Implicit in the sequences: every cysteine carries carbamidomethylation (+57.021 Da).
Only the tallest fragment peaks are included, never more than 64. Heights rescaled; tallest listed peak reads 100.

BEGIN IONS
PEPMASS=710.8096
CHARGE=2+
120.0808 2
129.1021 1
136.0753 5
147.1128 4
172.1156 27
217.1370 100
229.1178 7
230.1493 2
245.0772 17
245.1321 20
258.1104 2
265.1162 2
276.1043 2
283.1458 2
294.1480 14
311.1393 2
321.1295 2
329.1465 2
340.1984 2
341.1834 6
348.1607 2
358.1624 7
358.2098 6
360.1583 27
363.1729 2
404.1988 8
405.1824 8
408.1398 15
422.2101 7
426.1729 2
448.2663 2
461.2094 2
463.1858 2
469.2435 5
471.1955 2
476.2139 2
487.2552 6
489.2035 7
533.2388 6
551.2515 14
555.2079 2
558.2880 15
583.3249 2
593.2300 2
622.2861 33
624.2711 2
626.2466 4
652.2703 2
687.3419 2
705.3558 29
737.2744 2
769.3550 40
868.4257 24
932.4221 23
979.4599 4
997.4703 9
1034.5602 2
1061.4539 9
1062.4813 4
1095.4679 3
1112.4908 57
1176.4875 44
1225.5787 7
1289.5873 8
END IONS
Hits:
1. MLDEYFAEQM[Oxidation]K (prob. 99%)
Modified residues: oxidation on M10; Molecular formula: C62H93N13O21S2; Precursor error: -0.3 ppm; Cleavages seen: 10 of 10; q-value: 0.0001; Measured neutral mass: 1419.605 Da; Order not fixed by the main ion series: none
Fragment ions: 120.0808: imm(F), 129.1021: y1-H2O, 136.0753: imm(Y), 147.1128: y1, 217.1370: a2, 229.1178: internal LD, 230.1493: y2-CH4SO, 245.0772: internal DE, 245.1321: b2, 258.1104: internal EQ, 283.1458: internal YF-CO, 294.1480: y2, 311.1393: internal YF, 329.1465: internal AEQ, 358.1624: internal LDE, 358.2098: y3-CH4SO, 360.1583: b3, 404.1988: y3-H2O, 405.1824: y3-NH3, 408.1398: internal DEY, 422.2101: y3, 461.2094: a4, 471.1955: b4-H2O, 476.2139: internal FAEQ, 487.2552: y4-CH4SO, 489.2035: b4, 533.2388: y4-H2O, 551.2515: y4, 555.2079: internal DEYF, 558.2880: y5-CH4SO, 622.2861: y5, 624.2711: a5, 652.2703: b5, 705.3558: y6-CH4SO, 769.3550: y6, 868.4257: y7-CH4SO, 932.4221: y7, 1061.4539: y8, 1112.4908: y9-CH4SO, 1176.4875: y9, 1225.5787: y10-CH4SO, 1289.5873: y10

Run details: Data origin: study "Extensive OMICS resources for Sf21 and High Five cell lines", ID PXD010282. The study's record names Spodoptera frugiperda and Trichoplusia ni. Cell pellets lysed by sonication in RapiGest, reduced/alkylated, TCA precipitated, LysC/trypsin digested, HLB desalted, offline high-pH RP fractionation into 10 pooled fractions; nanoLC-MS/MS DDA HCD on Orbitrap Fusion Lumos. Conditions of this sample: strain: High Five; material: cells; extract: tryptic peptides, high pH reversed-phase prefractionated; method: MaxQuant Andromeda peak list, HCD FTMS. Digested with trypsin. Where isotope peaks gave a fragment's charge, it was converted to its singly charged m/z.